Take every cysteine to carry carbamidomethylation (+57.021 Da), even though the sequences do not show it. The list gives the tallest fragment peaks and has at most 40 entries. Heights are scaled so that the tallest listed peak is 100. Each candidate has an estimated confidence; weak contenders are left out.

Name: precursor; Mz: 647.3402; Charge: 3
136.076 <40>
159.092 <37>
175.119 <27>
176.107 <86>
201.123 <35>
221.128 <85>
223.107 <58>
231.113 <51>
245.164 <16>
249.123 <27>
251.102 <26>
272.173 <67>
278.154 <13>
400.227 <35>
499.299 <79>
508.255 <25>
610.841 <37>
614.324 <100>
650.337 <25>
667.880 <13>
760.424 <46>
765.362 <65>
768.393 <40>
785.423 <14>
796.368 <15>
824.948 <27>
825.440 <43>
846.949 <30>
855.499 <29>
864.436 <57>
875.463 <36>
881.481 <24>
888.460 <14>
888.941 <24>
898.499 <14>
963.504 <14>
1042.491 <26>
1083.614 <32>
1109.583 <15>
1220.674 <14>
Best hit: (+43.01)-FTEWLHEVLKDVQPR 0.99
Formula: C89H134N24O25
Monoisotopic mass: 1938.9952 Da
Precursor mass error: +1.8 ppm
Matched intensity: 39%
Organism: Homo sapiens
Observed mass: 1938.999 Da
Peak assignments: 159.092 (immonium W); 175.119 (y1); 272.173 (y2); 400.227 (y3); 499.299 (y4); 610.841 (y10(2+)); 614.324 (y5); 760.424 (y12(2+)); 824.948 (y13(2+)); 855.499 (y7); 875.463 (y14(2+)); 1083.614 (y9); 1220.674 (y10)

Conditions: Source species: Homo sapiens. Sample details: strain: LoVo. Proteolysis: trypsin. Tandem mass spectra were obtained by HCD.